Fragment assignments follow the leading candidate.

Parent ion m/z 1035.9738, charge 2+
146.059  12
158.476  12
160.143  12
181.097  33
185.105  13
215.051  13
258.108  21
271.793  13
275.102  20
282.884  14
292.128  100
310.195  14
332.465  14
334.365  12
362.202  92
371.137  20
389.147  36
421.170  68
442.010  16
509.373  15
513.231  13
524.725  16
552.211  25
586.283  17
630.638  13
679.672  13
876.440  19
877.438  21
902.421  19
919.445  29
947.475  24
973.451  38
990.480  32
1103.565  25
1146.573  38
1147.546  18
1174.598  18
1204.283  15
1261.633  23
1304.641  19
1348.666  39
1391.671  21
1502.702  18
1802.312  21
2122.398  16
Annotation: 362.202 is y3+ +NTK, 919.445 is y8+, 990.480 is y9+ +A, 1146.573 is y11+ +GV, 1304.641 is y13+ +SA, 1391.671 is y14+ +S, 292.128 is b2+ +YQ, 421.170 is b3+ +E, 552.211 is b4+ +M, 902.421 is y8-NH3+, 973.451 is y9-NH3+, 1502.702 is y15-NH3+, 275.102 is b2-NH3+, 258.108 is internal-QE, 371.137 is internal-QEM-H2O, 389.147 is internal-QEM
Peptide call: YQEMQSSAGVAGDDLR(cit)NTK (confidence 90%)
Mods: citrullination on R16 | Intensity explained: 54% | Protein match: Keratin 5 (LOC115584555, A0A671UA90) | Species: Sparus aurata

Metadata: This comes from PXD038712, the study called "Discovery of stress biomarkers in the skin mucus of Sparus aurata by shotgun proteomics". The specimen is from Sparus aurata. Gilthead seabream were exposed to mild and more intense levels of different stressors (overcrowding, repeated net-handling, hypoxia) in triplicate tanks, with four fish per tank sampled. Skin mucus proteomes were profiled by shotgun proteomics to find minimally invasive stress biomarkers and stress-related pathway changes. Sample conditions: material: skin mucus; treatment: hypoxia. Protease: trypsin. The mass spectrometer used for acquisition was Q Exactive.